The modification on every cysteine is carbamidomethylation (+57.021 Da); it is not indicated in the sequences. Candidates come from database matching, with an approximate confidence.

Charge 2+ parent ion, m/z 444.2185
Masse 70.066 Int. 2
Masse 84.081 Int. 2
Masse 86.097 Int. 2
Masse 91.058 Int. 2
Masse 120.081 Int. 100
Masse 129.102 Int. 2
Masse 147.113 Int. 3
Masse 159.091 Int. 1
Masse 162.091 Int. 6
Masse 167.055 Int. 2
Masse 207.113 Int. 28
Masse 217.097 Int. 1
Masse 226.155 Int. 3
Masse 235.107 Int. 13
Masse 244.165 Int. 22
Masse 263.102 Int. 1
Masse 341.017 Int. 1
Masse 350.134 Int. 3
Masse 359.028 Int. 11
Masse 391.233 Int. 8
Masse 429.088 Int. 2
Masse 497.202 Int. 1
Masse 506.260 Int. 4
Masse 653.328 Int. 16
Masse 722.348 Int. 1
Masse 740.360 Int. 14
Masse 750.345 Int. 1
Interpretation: FSFDFPK (near certain)
Modified residues: none
Theoretical neutral mass: 886.4225 Da
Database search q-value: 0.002
Organism: Cryptococcus neoformans
Residues the ladder does not order: none
Interpreted peaks:
Masse 70.066 Int. 2 "imm. P"
Masse 84.081 Int. 2 "imm. K-NH3"
Masse 86.097 Int. 2 "?"
Masse 91.058 Int. 2 "?"
Masse 120.081 Int. 100 "imm. F"
Masse 129.102 Int. 2 "y1-H2O"
Masse 147.113 Int. 3 "y1"
Masse 159.091 Int. 1 "?"
Masse 162.091 Int. 6 "?"
Masse 167.055 Int. 2 "?"
Masse 207.113 Int. 28 "a2"
Masse 217.097 Int. 1 "b2-H2O"
Masse 226.155 Int. 3 "y2-H2O"
Masse 235.107 Int. 13 "b2"
Masse 244.165 Int. 22 "y2"
Masse 263.102 Int. 1 "internal FD"
Masse 341.017 Int. 1 "?"
Masse 350.134 Int. 3 "internal SFD"
Masse 359.028 Int. 11 "?"
Masse 391.233 Int. 8 "y3"
Masse 429.088 Int. 2 "?"
Masse 497.202 Int. 1 "b4"
Masse 506.260 Int. 4 "y4"
Masse 653.328 Int. 16 "y5"
Masse 722.348 Int. 1 "y6-H2O"
Masse 740.360 Int. 14 "y6"
Masse 750.345 Int. 1 "?"

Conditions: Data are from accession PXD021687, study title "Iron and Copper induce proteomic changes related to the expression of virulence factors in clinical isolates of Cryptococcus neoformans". Material from Cryptococcus neoformans VNI was analysed. For digestion, trypsin was used. The mass spectrometer used for acquisition was Q Exactive HF.